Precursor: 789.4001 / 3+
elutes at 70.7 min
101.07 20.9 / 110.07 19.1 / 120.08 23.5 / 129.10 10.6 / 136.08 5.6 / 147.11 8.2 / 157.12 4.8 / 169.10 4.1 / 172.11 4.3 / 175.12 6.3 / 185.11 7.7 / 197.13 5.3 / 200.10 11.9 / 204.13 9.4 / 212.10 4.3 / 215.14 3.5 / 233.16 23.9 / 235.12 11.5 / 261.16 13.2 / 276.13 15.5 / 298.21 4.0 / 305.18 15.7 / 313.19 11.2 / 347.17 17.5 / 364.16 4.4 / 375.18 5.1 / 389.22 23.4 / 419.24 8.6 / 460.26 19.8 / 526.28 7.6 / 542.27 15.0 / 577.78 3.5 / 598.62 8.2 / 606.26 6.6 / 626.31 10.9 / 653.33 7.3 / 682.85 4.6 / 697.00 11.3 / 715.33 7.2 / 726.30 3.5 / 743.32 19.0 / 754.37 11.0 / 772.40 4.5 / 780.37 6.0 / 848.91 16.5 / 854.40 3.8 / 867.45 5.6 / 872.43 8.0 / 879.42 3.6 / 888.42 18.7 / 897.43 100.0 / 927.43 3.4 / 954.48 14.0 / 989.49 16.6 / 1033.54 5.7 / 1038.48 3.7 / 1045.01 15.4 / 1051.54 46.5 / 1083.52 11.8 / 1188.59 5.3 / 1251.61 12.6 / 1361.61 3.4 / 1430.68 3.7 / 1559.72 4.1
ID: IFQALPHENQHPSLTGYQTGK
Reliability: very strong
Close rivals: none in contention
Modified residues: none
Formula: C106H160N30O32
Monoisotopic mass: 2365.1815 Da
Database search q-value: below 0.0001
Order taken from the database: I1-F2, E8-Q10, G16-Q18
Peak assignments: imm(H) = 110.07; imm(F) = 120.08; imm(Y) = 136.08; y1 = 147.11; int. QA-CO = 172.11; int. LT-H2O = 197.13; int. QA = 200.10; y2 = 204.13; int. LT = 215.14; a2 = 233.16; int. PH = 235.12; b2 = 261.16; int. FQ = 276.13; y3 = 305.18; int. QAL = 313.19; int. FQA = 347.17; int. PHE = 364.16; b3 = 389.22; b4 = 460.26; y10^2+ = 526.28; int. PHENQ = 606.26; y6 = 653.33; int. PHENQH = 743.32; y7 = 754.37; y14^2+ = 780.37; y15^2+ = 848.91; y8 = 867.45; y16-H2O^2+ = 888.42; y16^2+ = 897.43; y9 = 954.48; y18^2+ = 989.49; y10-H2O = 1033.54; y19-NH3^2+ = 1045.01; y10 = 1051.54; y11 = 1188.59

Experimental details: The sample comes from Gallus gallus. Recorded for this sample: strain: specific-pathogen-free White Leghorn; material: spleen; time: 4 days post-infection. The digesting enzyme was trypsin. MS/MS acquired on Q Exactive.